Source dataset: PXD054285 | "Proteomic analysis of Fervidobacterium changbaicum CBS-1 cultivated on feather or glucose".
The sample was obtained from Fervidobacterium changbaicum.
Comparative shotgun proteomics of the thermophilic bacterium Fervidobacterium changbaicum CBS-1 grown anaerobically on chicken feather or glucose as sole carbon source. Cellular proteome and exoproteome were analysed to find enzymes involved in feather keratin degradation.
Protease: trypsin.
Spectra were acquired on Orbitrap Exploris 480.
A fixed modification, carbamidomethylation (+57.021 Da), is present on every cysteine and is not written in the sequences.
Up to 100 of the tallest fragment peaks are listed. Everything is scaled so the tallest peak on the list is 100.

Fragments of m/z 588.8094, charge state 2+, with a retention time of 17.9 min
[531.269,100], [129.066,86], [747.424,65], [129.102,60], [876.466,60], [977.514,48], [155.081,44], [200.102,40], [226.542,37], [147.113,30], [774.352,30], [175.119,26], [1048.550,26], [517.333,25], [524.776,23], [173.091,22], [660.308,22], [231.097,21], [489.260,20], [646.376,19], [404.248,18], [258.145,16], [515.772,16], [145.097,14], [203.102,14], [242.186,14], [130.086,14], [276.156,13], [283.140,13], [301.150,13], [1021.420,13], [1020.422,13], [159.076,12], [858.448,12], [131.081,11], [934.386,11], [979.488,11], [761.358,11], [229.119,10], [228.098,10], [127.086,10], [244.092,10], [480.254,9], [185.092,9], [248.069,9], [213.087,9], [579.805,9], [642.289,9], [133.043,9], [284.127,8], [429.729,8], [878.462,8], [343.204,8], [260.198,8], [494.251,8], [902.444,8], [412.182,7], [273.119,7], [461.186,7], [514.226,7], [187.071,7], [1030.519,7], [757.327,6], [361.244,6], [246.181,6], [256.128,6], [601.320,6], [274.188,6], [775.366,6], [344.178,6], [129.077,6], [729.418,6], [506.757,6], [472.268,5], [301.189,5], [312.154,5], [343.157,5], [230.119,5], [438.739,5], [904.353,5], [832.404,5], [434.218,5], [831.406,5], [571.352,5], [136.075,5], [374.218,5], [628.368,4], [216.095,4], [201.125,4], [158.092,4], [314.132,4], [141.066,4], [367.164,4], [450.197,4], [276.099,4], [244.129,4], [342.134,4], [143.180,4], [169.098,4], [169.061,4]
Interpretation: GAATETELKEK - 0.99
Calculated monoisotopic mass: 1175.6034 Da | Precursor error: +0.7 ppm | Cleavages seen: 9 of 10 | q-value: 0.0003 | From protein: Chaperonin GroEL (groL, A0ABX5QTC8) | Location: 380-390 | Termini: one end was not made by the enzyme | Order not shown by the fragments: G1-A2
Peak identities:
147.11  y1+ +K
276.16  y2+ +E
404.25  y3+ +K
517.33  y4+ +L
646.38  y5+ +E
747.42  y6+ +T
374.22  y6++
876.47  y7+ +E
438.74  y7++
977.51  y8+ +T
489.26  y8++
1048.55  y9+ +A
524.78  y9++
129.07  b2+ +GA
200.10  b3+ +A
301.15  b4+ +T
129.10  y1-H2O+
130.09  y1-NH3+
258.15  y2-H2O+
628.37  y5-H2O+
729.42  y6-H2O+
858.45  y7-H2O+
429.73  y7-H2O++
480.25  y8-H2O++
515.77  y9-H2O++
283.14  b4-H2O+
412.18  b5-H2O+
579.81  parent-H2O++
145.10  internal-AT-CO
155.08  internal-AT-H2O
173.09  internal-AT
203.10  internal-TE-CO
213.09  internal-TE-H2O
231.10  internal-TE
242.19  internal-LK
244.13  internal-AAT
461.19  internal-TETE